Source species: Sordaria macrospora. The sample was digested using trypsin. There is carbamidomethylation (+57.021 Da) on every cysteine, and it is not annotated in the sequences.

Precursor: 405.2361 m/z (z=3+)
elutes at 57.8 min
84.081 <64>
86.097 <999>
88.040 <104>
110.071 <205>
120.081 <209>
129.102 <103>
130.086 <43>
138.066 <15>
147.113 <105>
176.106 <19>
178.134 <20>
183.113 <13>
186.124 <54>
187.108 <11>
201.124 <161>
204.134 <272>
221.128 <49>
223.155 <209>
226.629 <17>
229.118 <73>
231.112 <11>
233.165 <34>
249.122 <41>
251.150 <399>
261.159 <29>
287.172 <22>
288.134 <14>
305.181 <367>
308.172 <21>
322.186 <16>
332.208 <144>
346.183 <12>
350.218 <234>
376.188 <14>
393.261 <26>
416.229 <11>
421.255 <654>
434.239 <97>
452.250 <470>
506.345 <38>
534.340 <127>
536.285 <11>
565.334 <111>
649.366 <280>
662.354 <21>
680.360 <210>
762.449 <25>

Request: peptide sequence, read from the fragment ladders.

The precursor at m/z 405.2361, charge 3+, has a neutral mass of 1212.686 Da.

y ions in order from the C-terminus, measured from water plus a proton (19.018):
y1 147.113: +128.095 = K
y2 204.134: +57.021 = G
y3 305.181: +101.047 = T
y4 452.250: +147.069 = F
y5 565.334: +113.084 = L/I
y6 680.360: +115.026 = D
MH+ - last y ion: 533.33 = an open gap

Take a proton (1.007) as the start and read the b series from the N-terminus:
b2 251.150: +250.143 = possibly H + L/I (order not shown)
b3 350.218: +99.068 = V
b4 421.255: +71.037 = A
b5 534.340: +113.085 = L/I
b6 649.366: +115.026 = D
b7 762.449: +113.083 = L/I

From these steps alone: [250.143]VALDLFTGK. L is written for L/I.

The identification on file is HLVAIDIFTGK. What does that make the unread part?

HL accounts for the 250.143 gap (calc. 250.143).
Its calculated mass is 1212.687 Da, and the precursor gives 1212.686.

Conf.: near certain, 99%
Matched peaks: 84.081: Imm-K-NH3; 86.097: Imm-L/I; 88.040: Imm-D; 110.071: Imm-H; 120.081: Imm-F; 129.102: y1-H2O; 130.086: y1-NH3; 147.113: y1; 186.124: y2-H2O; 187.108: y2-NH3; 201.124: ID-CO internal; 204.134: y2; 221.128: FT-CO internal; 223.155: a2; 226.629: y4²⁺; 229.118: ID internal; 231.112: FT-H2O internal; 233.165: IF-CO internal; 249.122: FT internal; 251.150: b2; 261.159: IF internal; 287.172: y3-H2O; 305.181: y3; 332.208: b3-H2O; 350.218: b3; 376.188: DIF internal; 393.261: a4; 421.255: b4; 434.239: y4-H2O; 452.250: y4; 506.345: a5; 534.340: b5; 565.334: y5; 649.366: b6; 662.354: y6-H2O; 680.360: y6; 762.449: b7